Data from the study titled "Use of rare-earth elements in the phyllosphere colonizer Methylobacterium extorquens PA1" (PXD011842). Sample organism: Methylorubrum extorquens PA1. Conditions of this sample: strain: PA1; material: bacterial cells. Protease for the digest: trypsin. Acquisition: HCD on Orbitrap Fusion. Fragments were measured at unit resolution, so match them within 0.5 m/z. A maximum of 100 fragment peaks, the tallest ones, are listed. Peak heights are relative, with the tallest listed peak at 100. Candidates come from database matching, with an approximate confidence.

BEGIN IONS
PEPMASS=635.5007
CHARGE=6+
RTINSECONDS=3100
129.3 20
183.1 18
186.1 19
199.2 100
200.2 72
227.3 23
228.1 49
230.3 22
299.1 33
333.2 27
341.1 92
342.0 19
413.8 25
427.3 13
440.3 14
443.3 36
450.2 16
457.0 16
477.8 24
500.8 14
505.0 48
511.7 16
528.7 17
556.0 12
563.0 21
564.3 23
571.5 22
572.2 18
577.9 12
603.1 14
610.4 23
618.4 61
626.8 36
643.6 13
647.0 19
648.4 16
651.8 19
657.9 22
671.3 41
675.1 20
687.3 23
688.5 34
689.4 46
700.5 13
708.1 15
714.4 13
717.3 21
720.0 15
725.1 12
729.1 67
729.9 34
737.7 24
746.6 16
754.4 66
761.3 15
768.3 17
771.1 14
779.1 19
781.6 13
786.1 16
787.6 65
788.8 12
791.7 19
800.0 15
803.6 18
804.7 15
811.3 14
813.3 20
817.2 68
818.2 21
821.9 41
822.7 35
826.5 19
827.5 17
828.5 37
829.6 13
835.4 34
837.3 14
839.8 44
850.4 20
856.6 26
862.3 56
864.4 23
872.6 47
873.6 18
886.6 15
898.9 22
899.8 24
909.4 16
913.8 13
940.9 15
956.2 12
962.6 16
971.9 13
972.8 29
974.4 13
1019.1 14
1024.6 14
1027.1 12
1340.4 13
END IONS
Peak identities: y3 +ASR at 333.2, y5 +GD at 505.0, y6 +I at 618.4, y7 +A at 689.4, y8 +H at 826.5, y16++ at 787.6, y18++ +AV at 872.6, y19++ +H at 940.9, y26+++ at 862.3, b2 +II at 227.3, b3 +N at 341.1, a2 at 199.2
Top hit: IINLASGQVSIQHGLKGPNHAVVTAC(+57.02)STGAHAIGDASR (confidence 0.99)
Modified residues: carbamidomethylation on C26 | Formula: C161H267N53O52S | Theoretical neutral mass: 3806.9598 Da | Bond coverage: 11 of 37 | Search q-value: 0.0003 | Precursor neutral mass: 3806.961 Da | Stretches of unproven order: L4-Q12, H13-N19, A21-V22, V23-A30, G34-D35, A36-R38